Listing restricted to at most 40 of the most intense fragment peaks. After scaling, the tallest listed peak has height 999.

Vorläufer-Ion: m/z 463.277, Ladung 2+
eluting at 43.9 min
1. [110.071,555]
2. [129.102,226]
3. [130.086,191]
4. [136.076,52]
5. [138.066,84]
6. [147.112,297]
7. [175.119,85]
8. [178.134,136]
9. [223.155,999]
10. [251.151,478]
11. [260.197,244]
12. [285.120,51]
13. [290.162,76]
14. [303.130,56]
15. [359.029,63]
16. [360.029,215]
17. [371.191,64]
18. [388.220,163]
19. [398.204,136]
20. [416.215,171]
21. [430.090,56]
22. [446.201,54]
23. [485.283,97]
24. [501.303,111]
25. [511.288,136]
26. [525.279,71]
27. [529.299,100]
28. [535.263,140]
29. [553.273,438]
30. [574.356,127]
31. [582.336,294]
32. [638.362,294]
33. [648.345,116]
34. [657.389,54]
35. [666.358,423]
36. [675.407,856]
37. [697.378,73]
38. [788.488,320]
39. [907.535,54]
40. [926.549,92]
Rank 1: HITGSGLLK [99%]
Formula: C41H72N12O12; Calculated mass: 924.5393 Da; Explained intensity: 71%; Protein match: Persulfide dioxygenase ETHE1, mitochondrial (g.29162, A0A1B6FJV1); Residues: 124-132; Neutral mass: 924.539 Da
Fragment annotation:
110.071,immonium H
129.102,y1-H2O
130.086,y1-NH3
147.112,y1
223.155,a2
251.151,b2
260.197,y2
303.130,internal TGSG
525.279,a6
535.263,b6-H2O
553.273,b6
574.356,y6
638.362,a7
648.345,b7-H2O
657.389,y7-H2O
666.358,b7
675.407,y7
788.488,y8

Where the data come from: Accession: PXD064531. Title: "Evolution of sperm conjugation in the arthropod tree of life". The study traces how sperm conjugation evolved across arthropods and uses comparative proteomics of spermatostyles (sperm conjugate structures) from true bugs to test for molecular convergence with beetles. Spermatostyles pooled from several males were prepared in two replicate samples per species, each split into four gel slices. Experimental condition: organism: Cuerna striata; material: spermatostyles (pooled from several males); extract: SDS-PAGE gel slice, in-gel tryptic digest; fraction: gel slice 4. Peptides were produced with trypsin as the protease. Instrument used: Orbitrap Fusion Lumos.